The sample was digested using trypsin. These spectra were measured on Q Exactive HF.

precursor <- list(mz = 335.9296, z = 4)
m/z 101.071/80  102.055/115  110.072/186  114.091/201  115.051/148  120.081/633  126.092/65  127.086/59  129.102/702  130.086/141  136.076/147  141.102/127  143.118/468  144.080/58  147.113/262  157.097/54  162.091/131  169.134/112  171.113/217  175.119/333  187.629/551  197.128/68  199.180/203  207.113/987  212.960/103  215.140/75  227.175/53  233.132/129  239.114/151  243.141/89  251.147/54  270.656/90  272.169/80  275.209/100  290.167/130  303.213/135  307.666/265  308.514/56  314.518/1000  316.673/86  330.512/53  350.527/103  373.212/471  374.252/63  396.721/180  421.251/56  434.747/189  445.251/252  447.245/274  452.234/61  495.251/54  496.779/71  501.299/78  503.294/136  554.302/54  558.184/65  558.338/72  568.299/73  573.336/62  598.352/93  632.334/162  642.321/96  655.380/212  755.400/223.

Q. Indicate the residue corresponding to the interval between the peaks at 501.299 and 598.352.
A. Peak-to-peak difference 97.053; matches proline (P), residue mass 97.053.

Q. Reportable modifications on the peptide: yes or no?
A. No reportable modification.

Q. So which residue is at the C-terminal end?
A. It is lysine (K).

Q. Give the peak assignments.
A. 102.055: E immonium | 110.072: H immonium | 120.081: F immonium | 129.102: y1-H2O | 130.086: y1-NH3 | 147.113: y1 | 207.113: a2 | 275.209: y2 | 350.527: y10^3 | 396.721: y7^2 | 447.245: y8^2 | 496.779: y9^2 | 501.299: y4 | 598.352: y5 | 655.380: y6

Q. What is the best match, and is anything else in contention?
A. SFGGVTHGPPEKK
P(correct): 0.99

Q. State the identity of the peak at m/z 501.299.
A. The signal at m/z 501.299 corresponds to y4, namely the last 4 residues (PEKK), charge 1+.